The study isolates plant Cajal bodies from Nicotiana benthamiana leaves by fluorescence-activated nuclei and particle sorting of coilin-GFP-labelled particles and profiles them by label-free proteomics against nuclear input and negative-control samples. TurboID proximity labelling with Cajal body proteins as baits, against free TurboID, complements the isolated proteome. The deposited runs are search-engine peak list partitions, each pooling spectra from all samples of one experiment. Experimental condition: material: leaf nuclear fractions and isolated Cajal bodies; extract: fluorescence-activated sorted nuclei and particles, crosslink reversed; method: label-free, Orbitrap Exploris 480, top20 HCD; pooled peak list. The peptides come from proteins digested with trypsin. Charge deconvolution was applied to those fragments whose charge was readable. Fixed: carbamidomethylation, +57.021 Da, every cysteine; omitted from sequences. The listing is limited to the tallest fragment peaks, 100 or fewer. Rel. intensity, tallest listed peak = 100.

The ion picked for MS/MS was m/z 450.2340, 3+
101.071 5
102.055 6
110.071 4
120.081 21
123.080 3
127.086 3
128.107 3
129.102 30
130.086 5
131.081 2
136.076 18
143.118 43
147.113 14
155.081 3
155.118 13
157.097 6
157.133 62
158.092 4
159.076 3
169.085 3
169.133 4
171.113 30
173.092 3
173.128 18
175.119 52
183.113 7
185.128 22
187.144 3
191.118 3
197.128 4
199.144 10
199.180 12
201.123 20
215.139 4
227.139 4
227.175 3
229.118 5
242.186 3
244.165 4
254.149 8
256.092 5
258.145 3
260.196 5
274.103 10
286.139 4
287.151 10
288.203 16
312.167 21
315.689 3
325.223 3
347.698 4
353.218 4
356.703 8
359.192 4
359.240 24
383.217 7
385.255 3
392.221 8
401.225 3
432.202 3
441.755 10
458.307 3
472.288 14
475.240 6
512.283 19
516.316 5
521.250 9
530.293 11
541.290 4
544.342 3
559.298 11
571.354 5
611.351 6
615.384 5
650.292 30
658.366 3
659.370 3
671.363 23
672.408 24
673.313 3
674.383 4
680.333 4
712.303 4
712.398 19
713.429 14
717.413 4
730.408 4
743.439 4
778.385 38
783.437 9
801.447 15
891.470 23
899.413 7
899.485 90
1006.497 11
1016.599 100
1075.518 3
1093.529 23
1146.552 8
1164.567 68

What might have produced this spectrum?
AIASDIKECVSR
Match confidence: very strong
Competing matches: -

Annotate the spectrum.
immonium E 102.055
a2 157.133
y1-NH3 158.092
y1 175.119
b2 185.128
int ASD-H2O 256.092
int ASD 274.103
y4 521.250
y5 650.292
y6 778.385
y7 891.470
y8 1006.497
y9-H2O 1075.518
y9 1093.529
y10-H2O 1146.552
y10 1164.567

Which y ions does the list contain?
y1, y4, y5, y6, y7, y8, y9 and y10.

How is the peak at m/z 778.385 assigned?
What appears at m/z 778.385 is y6, namely the last 6 residues (KECVSR), charge 1+.